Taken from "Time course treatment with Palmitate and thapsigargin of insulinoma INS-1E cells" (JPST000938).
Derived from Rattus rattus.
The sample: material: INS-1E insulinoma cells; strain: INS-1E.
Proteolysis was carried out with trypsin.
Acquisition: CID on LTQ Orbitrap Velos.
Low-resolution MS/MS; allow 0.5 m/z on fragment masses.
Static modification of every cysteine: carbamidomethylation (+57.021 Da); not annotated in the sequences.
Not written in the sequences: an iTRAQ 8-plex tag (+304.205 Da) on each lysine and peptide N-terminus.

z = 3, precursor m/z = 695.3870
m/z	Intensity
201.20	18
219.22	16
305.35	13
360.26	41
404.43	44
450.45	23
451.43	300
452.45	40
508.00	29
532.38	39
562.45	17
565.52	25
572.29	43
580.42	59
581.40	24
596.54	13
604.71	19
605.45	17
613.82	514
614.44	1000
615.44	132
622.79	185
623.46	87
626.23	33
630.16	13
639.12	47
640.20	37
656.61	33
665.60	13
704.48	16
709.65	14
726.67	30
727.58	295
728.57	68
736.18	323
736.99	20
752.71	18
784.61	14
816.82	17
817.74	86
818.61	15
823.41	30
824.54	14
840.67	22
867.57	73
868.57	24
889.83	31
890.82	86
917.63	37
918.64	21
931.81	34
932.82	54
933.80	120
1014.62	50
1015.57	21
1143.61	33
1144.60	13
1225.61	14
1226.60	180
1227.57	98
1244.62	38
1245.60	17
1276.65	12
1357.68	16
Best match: VQGDYFETLLYK [secure]
PTMs: only the fixed ones
Chemical formula: C84[13C]14H150N20[15N]2O27
Theoretical neutral mass: 2083.1451 Da
Precursor error: -2.9 ppm
Matched intensity: 75%
Bonds covered: 10 of 11
Protein: Fam91a1 protein (Fam91a1, B2RYP3)
Residues the ladder does not order: G3-D4
Fragment matches:
  451.43 y1
  614.44 y2
  727.58 y3
  840.67 y4
  404.43 b1
  532.38 b2
  704.48 b4
  867.57 b5
  1014.62 b6
  508.00 b6 2+
  1143.61 b7
  1244.62 b8
  622.79 b8 2+
  736.18 b10 2+
  817.74 b11 2+
  1226.60 b8-H2O
  613.82 b8-H2O 2+
  452.45 y1 M+1
  615.44 y2 M+1
  728.57 y3 M+1
  868.57 b5 M+1
  1015.57 b6 M+1
  1144.60 b7 M+1
  1227.57 b8-H2O M+1
  1245.60 b8 M+1